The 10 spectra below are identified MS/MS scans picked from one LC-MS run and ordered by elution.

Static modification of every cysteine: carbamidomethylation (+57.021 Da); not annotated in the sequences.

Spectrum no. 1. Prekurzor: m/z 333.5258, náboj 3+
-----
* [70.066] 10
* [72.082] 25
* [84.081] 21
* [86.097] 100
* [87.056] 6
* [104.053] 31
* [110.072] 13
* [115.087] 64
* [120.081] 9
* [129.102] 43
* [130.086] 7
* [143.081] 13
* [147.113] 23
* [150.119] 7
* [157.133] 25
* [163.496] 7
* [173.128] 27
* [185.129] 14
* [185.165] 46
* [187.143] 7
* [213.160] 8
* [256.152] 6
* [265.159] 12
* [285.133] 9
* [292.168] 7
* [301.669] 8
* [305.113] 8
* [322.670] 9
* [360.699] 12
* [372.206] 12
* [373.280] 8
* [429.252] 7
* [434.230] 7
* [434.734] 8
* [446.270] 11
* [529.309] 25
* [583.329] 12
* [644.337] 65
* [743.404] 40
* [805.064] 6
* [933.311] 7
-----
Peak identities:
- y1 +K, 147.113
- y4 +ERP, 529.309
- y4^2+, 265.159
- y5 +D, 644.337
- y5^2+, 322.670
- y6 +V, 743.404
- y6^2+, 372.206
- b2 +AA, 143.081
- y1-18, 129.102
- y1-17, 130.086
- y4-18^2+, 256.152
- a2, 115.087
- int. AL-28, 157.133
- int. AL, 185.129
- int. LV-28, 185.165
- int. LV, 213.160
- imm P, 70.066
- imm V, 72.082
- imm K-17, 84.081
- imm L/I, 86.097
Proposed peptide: AALVDERPK (0.99)

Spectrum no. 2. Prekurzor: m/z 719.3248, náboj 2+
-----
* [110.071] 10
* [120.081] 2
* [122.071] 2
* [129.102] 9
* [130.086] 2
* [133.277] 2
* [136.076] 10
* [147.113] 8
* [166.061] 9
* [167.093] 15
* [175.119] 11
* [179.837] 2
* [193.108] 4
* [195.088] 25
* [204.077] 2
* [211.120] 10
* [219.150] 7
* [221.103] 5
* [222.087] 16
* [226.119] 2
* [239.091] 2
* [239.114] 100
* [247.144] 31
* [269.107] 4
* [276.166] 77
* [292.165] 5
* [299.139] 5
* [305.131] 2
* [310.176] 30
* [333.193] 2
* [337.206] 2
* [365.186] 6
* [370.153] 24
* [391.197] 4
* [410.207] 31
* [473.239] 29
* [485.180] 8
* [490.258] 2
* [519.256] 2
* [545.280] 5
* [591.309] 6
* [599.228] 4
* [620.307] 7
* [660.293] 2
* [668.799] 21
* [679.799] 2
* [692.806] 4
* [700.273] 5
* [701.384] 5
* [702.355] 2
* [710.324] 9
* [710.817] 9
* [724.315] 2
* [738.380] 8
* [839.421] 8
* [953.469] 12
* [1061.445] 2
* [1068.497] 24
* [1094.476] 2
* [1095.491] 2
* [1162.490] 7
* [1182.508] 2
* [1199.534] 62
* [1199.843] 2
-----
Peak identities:
- y1 +R, 175.119
- y2 +T, 276.166
- y3 +D, 391.197
- y4 +V, 490.258
- y5 +T, 591.309
- y6 +F, 738.380
- y7 +T, 839.421
- y8 +N, 953.469
- y9 +D, 1068.497
- y10 +M, 1199.534
- y11^2+ +H, 668.799
- b2 +TH, 239.114
- b3 +M, 370.153
- b4 +D, 485.180
- b5 +N, 599.228
- b6 +T, 700.273
- b10, 1162.490
- y4-17, 473.239
- y10-17, 1182.508
- y11-17^2+, 660.293
- b2-18, 221.103
- a2, 211.120
- prec-18^2+, 710.324
- prec-17^2+, 710.817
- int. HM, 269.107
- imm H, 110.071
- imm F, 120.081
Proposed peptide: THMDNTFTVDTR (0.99)

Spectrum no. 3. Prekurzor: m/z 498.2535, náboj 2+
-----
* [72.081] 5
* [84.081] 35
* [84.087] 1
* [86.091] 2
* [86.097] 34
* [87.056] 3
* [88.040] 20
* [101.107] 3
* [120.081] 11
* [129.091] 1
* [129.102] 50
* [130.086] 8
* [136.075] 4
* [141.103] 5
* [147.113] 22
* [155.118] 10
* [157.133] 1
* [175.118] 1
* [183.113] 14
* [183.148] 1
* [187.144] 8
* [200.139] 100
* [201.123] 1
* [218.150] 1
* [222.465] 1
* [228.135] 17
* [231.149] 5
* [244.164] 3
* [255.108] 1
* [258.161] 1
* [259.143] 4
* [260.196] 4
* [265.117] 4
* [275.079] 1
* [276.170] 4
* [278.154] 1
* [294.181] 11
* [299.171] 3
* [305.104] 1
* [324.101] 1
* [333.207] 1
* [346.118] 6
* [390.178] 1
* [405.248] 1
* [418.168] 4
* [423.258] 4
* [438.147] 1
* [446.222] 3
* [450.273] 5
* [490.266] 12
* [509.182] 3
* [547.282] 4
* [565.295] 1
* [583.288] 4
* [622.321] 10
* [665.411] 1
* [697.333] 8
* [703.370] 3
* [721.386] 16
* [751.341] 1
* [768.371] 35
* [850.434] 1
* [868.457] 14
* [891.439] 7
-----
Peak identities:
- y1 +K, 147.113
- y2 +L, 260.196
- y3 +Y, 423.258
- y4 +C, 583.288
- y5 +N, 697.333
- y6 +A, 768.371
- b2 +NI, 228.135
- b3 +A, 299.171
- y1-18, 129.102
- y1-17, 130.086
- y3-18, 405.248
- y6-17, 751.341
- a1, 87.056
- a2, 200.139
- int. NC, 275.079
- int. CY, 324.101
- int. ANC, 346.118
- int. ANCY, 509.182
- imm K-17, 84.081
- imm L/I, 86.097
- imm K, 101.107
- imm Y, 136.075
Proposed peptide: NIANCYLK (0.99)
Another precursor seems to contribute: KFVGDGVFK [z=2] - b2 276.170, y2 294.181, y4 450.273, y5 565.295, y6 622.321, y7 721.386, y8 868.457

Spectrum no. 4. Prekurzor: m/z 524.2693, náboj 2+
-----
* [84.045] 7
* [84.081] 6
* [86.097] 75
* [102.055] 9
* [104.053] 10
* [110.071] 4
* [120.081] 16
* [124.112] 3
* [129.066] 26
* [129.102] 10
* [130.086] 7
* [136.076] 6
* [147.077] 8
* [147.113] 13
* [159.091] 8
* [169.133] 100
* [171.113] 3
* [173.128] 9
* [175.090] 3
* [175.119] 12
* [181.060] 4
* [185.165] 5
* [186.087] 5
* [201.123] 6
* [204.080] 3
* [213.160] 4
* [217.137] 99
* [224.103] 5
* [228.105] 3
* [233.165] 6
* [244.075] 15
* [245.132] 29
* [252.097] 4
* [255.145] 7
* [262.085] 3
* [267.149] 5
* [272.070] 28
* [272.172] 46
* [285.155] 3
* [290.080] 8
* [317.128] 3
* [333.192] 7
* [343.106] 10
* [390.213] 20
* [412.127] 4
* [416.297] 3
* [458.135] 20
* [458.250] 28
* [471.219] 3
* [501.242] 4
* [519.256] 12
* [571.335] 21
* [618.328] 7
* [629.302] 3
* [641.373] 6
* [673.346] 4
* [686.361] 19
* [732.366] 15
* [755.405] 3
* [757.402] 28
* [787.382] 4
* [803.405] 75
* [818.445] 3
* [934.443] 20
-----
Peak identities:
- y1 +K, 147.113
- y2 +W, 333.192
- y3 +G, 390.213
- y4 +E, 519.256
- y5 +V, 618.328
- y6 +N, 732.366
- y7 +A, 803.405
- y8 +M, 934.443
- b2 +LM, 245.132
- y1-18, 129.102
- y1-17, 130.086
- y4-18, 501.242
- a2, 217.137
- int. AN, 186.087
- int. ANV, 285.155
- int. MAN, 317.128
- imm E-18, 84.045
- imm K-17, 84.081
- imm L/I, 86.097
- imm E, 102.055
- imm M, 104.053
- imm W, 159.091
Proposed peptide: LMANVEGWK (0.99)

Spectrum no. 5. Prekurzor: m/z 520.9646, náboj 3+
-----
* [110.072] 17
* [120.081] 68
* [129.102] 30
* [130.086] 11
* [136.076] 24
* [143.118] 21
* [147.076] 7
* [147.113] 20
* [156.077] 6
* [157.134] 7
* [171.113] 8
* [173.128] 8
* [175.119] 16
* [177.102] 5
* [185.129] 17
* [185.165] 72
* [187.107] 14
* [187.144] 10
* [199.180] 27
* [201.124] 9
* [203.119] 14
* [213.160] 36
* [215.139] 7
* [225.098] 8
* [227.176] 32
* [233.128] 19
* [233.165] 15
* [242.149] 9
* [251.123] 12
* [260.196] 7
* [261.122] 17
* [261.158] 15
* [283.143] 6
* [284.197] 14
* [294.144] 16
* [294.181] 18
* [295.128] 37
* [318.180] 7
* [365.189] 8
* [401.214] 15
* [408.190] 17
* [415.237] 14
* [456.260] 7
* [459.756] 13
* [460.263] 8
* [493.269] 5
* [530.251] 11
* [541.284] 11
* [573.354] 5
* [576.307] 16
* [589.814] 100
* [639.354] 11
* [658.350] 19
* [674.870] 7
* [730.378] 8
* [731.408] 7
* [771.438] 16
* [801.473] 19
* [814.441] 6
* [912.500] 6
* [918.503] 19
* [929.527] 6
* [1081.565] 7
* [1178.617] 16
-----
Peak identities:
- y1 +R, 175.119
- y3 +PE, 401.214
- y4 +E, 530.251
- y5 +K, 658.350
- y6 +I, 771.438
- y7 +F, 918.503
- y7^2+, 459.756
- y8 +Y, 1081.565
- y8^2+, 541.284
- y9 +P, 1178.617
- y9^2+, 589.814
- y10^2+ +V, 639.354
- y11^2+ +A, 674.870
- y12^2+ +L, 731.408
- b2 +VL, 213.160
- b3 +A, 284.197
- a2, 185.165
- int. AV-28, 143.118
- int. LA-28, 157.134
- int. AV, 171.113
- int. LA, 185.129
- int. PY-28, 233.128
- int. FI-28, 233.165
- int. PY, 261.122
- int. FI, 261.158
- int. PYF, 408.190
- imm F, 120.081
- imm Y, 136.076
Proposed peptide: VLAVPYFIKEPER (0.99)

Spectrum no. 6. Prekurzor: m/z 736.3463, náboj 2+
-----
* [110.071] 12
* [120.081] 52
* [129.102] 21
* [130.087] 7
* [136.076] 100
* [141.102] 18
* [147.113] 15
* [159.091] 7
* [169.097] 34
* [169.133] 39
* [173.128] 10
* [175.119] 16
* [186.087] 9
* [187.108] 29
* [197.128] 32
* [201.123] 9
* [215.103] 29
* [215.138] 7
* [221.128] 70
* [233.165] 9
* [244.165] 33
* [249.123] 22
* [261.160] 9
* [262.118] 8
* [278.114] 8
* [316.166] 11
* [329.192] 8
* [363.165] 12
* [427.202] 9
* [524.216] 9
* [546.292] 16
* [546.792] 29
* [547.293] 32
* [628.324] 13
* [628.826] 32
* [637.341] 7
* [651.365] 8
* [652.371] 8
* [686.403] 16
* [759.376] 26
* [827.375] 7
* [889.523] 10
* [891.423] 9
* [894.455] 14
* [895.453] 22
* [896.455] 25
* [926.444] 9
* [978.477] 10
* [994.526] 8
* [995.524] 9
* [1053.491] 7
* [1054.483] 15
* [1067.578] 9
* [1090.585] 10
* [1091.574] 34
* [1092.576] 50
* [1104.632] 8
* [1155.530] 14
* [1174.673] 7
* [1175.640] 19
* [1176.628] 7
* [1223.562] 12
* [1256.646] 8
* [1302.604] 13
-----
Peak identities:
- y1 +K, 147.113
- y2 +P, 244.165
- y8, 978.477
- y10 +NM, 1223.562
- b2 +TF, 249.123
- b3 +N, 363.165
- y1-18, 129.102
- y1-17, 130.087
- a2, 221.128
- imm F, 120.081
- imm Y, 136.076
Proposed peptide: TFNMDEYVDIPK (0.90)

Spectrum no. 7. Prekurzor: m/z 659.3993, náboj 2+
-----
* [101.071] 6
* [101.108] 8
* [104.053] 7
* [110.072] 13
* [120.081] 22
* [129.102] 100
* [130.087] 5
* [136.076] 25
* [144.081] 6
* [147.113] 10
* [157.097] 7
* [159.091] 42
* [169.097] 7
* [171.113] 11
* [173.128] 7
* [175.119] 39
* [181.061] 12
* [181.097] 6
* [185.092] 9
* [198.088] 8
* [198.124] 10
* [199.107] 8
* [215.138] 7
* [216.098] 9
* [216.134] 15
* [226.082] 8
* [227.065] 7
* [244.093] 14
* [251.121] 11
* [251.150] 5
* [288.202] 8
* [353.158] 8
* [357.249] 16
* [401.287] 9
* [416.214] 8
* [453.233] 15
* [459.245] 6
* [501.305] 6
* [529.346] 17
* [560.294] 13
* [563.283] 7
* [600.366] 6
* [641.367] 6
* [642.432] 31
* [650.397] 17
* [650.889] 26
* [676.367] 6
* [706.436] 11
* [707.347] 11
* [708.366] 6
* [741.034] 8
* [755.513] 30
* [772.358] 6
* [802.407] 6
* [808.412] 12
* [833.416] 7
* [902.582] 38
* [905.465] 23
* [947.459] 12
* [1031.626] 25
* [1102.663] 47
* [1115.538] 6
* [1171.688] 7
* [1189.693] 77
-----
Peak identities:
- y1 +R, 175.119
- y2 +L, 288.202
- y3 +L, 401.287
- y4 +Q, 529.346
- y5 +L, 642.432
- y6 +L, 755.513
- y7 +F, 902.582
- y8 +E, 1031.626
- y9 +A, 1102.663
- y10 +S, 1189.693
- b2 +KS, 216.134
- b4 +AE, 416.214
- b5 +F, 563.283
- b6 +L, 676.367
- y10-18, 1171.688
- b2-18, 198.124
- b2-17, 199.107
- a1, 101.108
- prec-18^2+, 650.397
- prec-17^2+, 650.889
- imm Q, 101.071
- imm F, 120.081
Proposed peptide: KSAEFLLQLLR (0.99)

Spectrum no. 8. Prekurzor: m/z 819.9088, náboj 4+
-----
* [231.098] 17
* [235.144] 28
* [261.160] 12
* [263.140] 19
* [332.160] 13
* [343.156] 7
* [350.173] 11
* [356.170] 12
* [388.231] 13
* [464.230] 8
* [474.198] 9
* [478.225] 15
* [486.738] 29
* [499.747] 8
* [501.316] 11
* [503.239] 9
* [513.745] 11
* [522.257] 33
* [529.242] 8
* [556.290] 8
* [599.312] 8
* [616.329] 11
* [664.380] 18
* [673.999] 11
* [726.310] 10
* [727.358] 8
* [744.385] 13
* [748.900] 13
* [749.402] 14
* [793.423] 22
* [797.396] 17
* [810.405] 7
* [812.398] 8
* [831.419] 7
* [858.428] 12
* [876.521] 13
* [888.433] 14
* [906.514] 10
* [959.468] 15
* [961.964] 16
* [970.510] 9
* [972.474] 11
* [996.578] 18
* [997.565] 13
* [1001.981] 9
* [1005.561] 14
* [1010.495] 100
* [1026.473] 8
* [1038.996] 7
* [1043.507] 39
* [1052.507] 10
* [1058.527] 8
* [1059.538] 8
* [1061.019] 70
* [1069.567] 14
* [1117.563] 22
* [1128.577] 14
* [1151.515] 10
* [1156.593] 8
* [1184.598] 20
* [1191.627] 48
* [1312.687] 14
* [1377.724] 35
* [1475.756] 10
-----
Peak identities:
- y3 +VNR, 388.231
- y4 +L, 501.316
- y5 +Y, 664.380
- y6 +E, 793.423
- y7 +I, 906.514
- y8 +Y, 1069.567
- y9 +D, 1184.598
- y10 +K, 1312.687
- y11 +Y, 1475.756
- y13^2+ +DA, 831.419
- y14^2+ +N, 888.433
- y15^2+ +F, 961.964
- y16^2+ +P, 1010.495
- y16^3+, 673.999
- y17^2+ +T, 1061.019
- y18^2+ +I, 1117.563
- b3 +FAH, 356.170
- b4 +F, 503.239
- b5 +L, 616.329
- b6 +Q, 744.385
- b7 +N, 858.428
- b8 +N, 972.474
- b8^2+, 486.738
- b9 +A, 1043.507
- b9^2+, 522.257
- b10 +I, 1156.593
- y16-17^2+, 1001.981
- y17-17^2+, 1052.507
- b6-17, 727.358
- b8-17^2+, 478.225
- b9-17, 1026.473
- b9-17^2+, 513.745
- int. FL, 261.160
- int. PFND, 474.198
Proposed peptide: FAHFLQNNAITPFNDAYKDYIEYLVNR (0.99)
Another precursor seems to contribute: YVSVGEEGFLDLLAK [z=2] - b2 263.140, b3 350.173, y8 876.521, y9 1005.561, y11 1191.627, y13 1377.724

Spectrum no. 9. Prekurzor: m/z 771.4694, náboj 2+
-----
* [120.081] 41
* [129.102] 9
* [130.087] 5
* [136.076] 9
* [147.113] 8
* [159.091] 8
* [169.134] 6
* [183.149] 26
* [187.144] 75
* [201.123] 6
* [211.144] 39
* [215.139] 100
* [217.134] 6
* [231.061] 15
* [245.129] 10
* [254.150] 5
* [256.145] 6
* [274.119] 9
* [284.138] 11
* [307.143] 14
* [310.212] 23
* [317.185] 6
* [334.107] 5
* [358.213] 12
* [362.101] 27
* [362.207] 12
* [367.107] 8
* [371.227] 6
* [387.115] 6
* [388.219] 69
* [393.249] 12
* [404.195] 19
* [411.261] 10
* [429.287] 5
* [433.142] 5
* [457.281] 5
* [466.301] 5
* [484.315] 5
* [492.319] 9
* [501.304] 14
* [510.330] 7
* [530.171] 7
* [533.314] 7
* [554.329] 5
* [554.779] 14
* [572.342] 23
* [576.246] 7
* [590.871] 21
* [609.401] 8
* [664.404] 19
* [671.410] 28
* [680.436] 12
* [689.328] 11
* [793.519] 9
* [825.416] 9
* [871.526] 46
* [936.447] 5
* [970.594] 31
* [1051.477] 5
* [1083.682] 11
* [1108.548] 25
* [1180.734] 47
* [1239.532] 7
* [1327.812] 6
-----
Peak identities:
- y1 +K, 147.113
- y4 +PSG, 388.219
- y5 +L, 501.304
- y11, 1083.682
- y12 +P, 1180.734
- y12^2+, 590.871
- y13 +F, 1327.812
- y13^2+, 664.404
- b2 +TL, 215.139
- b3 +F, 362.207
- b5 +PL, 572.342
- b6 +V, 671.410
- b8 +TV, 871.526
- b9 +V, 970.594
- y1-18, 129.102
- y1-17, 130.087
- b5-18, 554.329
- a2, 187.144
- int. PL-28, 183.149
- int. VT, 201.123
- int. PL, 211.144
- int. FP-28, 217.134
- int. FP, 245.129
- int. PLV, 310.212
- int. LFP, 358.213
- int. TVVA, 371.227
- int. PLVT, 411.261
- int. FPLV, 457.281
- int. PLVTV, 510.330
- int. PLVTVV, 609.401
- imm F, 120.081
Proposed peptide: TLFPLVTVVALPSGK (0.99)

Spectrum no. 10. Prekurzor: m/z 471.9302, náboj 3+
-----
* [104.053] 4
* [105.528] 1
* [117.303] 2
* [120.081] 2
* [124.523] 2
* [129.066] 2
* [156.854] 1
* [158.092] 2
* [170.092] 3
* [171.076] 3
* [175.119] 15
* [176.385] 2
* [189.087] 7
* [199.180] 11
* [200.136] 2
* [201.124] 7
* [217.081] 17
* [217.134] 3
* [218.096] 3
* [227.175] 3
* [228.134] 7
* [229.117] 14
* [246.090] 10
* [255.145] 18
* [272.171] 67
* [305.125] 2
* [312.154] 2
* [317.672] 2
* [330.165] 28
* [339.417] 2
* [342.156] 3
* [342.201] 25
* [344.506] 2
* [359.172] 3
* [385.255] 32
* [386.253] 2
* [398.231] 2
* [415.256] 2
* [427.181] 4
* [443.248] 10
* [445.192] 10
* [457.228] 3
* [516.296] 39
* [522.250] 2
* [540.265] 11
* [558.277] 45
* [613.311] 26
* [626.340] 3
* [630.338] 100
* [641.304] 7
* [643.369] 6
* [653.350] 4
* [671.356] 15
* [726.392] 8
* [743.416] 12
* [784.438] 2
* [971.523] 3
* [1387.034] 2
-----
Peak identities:
- y1 +R, 175.119
- y2 +P, 272.171
- y3 +I, 385.255
- y4 +M, 516.296
- y5 +N, 630.338
- y6 +L, 743.416
- b2 +TD, 217.081
- b3 +L, 330.165
- b4 +L, 443.248
- b5 +D, 558.277
- b6 +I, 671.356
- b7 +L, 784.438
- y1-17, 158.092
- y2-17, 255.145
- y5-17, 613.311
- y6-17, 726.392
- b3-18, 312.154
- b5-18, 540.265
- b6-18, 653.350
- a2, 189.087
- a4, 415.256
- a6, 643.369
- int. LL-28, 199.180
- int. DL-28, 201.124
- int. NM-28, 218.096
- int. LL, 227.175
- int. LN, 228.134
- int. DL, 229.117
- int. NM, 246.090
- int. DLL, 342.201
- int. LNM, 359.172
- int. DLLD, 457.228
- imm M, 104.053
Proposed peptide: TDLLDILNMIPR (0.99)

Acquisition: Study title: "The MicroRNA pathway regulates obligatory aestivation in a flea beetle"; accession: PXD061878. Sample from Psylliodes chrysocephalus. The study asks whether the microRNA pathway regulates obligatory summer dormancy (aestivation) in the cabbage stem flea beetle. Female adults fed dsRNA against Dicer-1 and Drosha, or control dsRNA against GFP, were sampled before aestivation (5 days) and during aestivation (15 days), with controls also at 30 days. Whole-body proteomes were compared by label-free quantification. Sample details: material: whole body, adult females (pool of 4). Proteins were cut into peptides with trypsin. Acquisition details: instrument Q Exactive, fragmentation HCD.